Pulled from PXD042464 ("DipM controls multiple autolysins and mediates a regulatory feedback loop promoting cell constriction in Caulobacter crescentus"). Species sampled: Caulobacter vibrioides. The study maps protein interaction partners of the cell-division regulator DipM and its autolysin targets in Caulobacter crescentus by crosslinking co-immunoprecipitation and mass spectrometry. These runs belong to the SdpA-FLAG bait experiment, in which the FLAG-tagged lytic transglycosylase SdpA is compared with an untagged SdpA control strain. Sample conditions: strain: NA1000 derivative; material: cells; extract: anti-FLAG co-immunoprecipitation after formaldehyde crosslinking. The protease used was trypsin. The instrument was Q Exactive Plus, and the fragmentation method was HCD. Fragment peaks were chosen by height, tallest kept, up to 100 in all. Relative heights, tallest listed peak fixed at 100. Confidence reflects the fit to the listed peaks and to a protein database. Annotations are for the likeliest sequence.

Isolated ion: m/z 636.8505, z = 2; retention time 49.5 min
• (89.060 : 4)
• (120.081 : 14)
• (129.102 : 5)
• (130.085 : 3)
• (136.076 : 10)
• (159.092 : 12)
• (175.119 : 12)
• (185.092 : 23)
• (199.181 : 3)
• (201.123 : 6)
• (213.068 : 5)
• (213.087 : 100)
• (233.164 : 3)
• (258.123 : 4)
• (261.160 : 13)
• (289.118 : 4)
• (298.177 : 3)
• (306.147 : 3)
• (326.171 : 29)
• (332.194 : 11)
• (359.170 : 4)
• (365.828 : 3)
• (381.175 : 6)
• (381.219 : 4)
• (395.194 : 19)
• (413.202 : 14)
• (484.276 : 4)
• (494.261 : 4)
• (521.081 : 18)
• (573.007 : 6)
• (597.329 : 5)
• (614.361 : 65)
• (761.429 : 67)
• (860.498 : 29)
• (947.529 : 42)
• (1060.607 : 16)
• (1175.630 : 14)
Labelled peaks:
| m/z | ion |
|---|---|
| 175.119 | y1 +R |
| 614.361 | y5 |
| 761.429 | y6 +F |
| 381.219 | y6^2+ |
| 860.498 | y7 +V |
| 947.529 | y8 +S |
| 1060.607 | y9 +L |
| 1175.630 | y10 +D |
| 213.087 | b2 +PD |
| 326.171 | b3 +L |
| 413.202 | b4 +S |
| 597.329 | y5-NH3 |
| 395.194 | b4-H2O |
| 494.261 | b5-H2O |
| 185.092 | a2 |
| 298.177 | a3 |
| 201.123 | int(LS) |
| 120.081 | F immonium |
Call: PDLSVFPITQR
How sure: near certain
Elemental formula: C58H93N15O17
Mass error: -0.7 ppm
Intensity explained: 79%
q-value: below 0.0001
Organism: Caulobacter vibrioides